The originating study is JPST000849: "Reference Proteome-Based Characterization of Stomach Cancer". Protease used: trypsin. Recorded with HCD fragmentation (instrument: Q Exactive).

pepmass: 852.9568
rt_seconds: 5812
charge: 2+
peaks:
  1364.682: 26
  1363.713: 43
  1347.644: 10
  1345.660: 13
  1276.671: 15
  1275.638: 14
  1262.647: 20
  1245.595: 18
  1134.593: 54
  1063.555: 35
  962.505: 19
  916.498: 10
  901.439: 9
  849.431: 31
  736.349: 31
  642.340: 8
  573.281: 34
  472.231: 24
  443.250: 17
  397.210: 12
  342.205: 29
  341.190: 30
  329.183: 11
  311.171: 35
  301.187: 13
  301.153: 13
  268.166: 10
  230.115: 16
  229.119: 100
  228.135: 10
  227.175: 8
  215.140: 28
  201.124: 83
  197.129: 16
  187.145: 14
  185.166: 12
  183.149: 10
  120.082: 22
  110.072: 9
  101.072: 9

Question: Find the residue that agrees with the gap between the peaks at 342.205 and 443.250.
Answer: The interval measures 101.045 and matches threonine (T), residue mass 101.048.

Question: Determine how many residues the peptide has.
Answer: Residue count: 15.

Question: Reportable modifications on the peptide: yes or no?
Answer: Yes, record a heavy SILAC label on K15.

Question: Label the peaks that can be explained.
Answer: y3 +ADK(+8) (341.190), y4 +M (472.231), y5 +T (573.281), y6 +Y (736.349), y7 +L (849.431), y8 +L (962.505), y9 +T (1063.555), y10 +A (1134.593), y11 +Q (1262.647), y12 +T (1363.713), b2 +DL (229.119), b3 +I (342.205), b4 +T (443.250), b6 +QA (642.340), a2 (201.124), internal-IT-CO (187.145), internal-IT-H2O (197.129), internal-IT (215.140), internal-LI (227.175), internal-TQ (230.115), internal-TQA (301.153), Imm-Q (101.072)

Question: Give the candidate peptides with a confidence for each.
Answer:
#1 DLITQATLLYTMADK(+8), 99%